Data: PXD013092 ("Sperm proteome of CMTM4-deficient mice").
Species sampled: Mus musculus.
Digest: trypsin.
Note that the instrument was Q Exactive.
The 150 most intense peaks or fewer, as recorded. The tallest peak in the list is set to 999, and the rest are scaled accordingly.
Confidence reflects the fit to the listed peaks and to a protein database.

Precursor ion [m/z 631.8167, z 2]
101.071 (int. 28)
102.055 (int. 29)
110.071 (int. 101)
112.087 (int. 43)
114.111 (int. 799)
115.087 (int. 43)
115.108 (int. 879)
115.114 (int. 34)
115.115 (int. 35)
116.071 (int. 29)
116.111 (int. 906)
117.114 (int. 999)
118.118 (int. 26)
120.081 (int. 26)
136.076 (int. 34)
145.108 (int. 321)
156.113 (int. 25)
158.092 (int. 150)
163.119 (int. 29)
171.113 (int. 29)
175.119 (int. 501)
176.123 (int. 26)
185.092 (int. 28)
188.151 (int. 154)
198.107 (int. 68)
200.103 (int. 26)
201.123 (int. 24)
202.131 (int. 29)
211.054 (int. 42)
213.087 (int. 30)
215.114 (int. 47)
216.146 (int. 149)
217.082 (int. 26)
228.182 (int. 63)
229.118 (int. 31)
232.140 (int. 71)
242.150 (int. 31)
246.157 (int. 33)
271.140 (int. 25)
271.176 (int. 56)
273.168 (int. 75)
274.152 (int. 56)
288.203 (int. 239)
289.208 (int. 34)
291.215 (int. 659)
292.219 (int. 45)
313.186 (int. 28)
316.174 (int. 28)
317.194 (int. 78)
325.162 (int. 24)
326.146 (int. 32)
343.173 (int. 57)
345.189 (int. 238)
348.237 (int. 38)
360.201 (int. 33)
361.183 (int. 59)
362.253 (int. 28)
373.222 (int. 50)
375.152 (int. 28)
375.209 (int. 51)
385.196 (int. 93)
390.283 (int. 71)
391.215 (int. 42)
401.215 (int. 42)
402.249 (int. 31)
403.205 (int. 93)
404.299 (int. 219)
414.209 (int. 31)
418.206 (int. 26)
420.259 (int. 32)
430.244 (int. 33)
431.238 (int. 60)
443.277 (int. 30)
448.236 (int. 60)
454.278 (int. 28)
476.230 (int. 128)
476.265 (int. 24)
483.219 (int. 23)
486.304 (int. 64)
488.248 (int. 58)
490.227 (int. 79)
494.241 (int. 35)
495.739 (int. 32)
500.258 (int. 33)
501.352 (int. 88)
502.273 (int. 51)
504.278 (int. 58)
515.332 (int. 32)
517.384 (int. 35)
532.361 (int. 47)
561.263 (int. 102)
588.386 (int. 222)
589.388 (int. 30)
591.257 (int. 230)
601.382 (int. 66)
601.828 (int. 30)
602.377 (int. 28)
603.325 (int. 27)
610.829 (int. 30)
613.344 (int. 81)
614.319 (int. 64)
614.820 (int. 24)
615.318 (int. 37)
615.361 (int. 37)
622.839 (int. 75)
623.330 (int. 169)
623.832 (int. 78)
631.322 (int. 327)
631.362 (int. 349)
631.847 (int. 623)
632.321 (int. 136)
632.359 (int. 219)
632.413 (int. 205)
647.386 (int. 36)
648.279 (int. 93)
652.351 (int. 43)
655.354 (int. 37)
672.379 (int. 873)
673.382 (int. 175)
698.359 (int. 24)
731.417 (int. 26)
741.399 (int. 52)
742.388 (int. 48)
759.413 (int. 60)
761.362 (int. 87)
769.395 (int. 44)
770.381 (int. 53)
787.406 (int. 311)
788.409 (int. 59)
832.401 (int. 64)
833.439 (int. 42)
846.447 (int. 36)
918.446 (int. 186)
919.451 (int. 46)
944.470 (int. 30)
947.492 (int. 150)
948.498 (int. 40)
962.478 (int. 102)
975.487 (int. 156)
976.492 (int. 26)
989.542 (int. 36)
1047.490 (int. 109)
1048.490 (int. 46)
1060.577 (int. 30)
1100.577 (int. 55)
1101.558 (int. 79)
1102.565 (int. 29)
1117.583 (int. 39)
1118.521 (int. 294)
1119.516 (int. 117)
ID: [iTRAQ4plex]-AEMN[Deamidated]GLAAQGR
Match probability: 99%
Other possibilities: none found
Chemical formula: C48[13C]3H87N16[15N]O18S
Calculated mass: 1261.6207 Da
Explained intensity: 51%
Cleavages seen: 10 of 10
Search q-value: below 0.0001
Fragment annotation:
101.071 → immonium Q
102.055 → immonium E
112.087 → immonium R-NH3
114.111 → tag reporter
115.108 → tag reporter
115.114 → tag reporter
115.115 → tag reporter
116.111 → tag reporter
117.114 → tag reporter
118.118 → tag reporter M+1
145.108 → whole tag
158.092 → y_1-NH3
171.113 → internal GL
175.119 → y_1
176.123 → y_1 M+1
188.151 → a_1
200.103 → internal AQ
215.114 → y_2-NH3
216.146 → b_1
232.140 → y_2
242.150 → internal GLA
271.140 → internal AAQ
313.186 → internal GLAA
317.194 → a_2
343.173 → y_3-NH3
345.189 → b_2
360.201 → y_3
414.209 → y_4-NH3
431.238 → y_4
448.236 → a_3
476.230 → b_3
502.273 → y_5
591.257 → b_4
615.361 → y_6
648.279 → b_5
655.354 → y_7-NH3
672.379 → y_7
673.382 → y_7 M+1
761.362 → b_6
770.381 → y_8-NH3
787.406 → y_8
788.409 → y_8 M+1
832.401 → b_7
918.446 → y_9
919.451 → y_9 M+1
1047.490 → y_10
1048.490 → y_10 M+1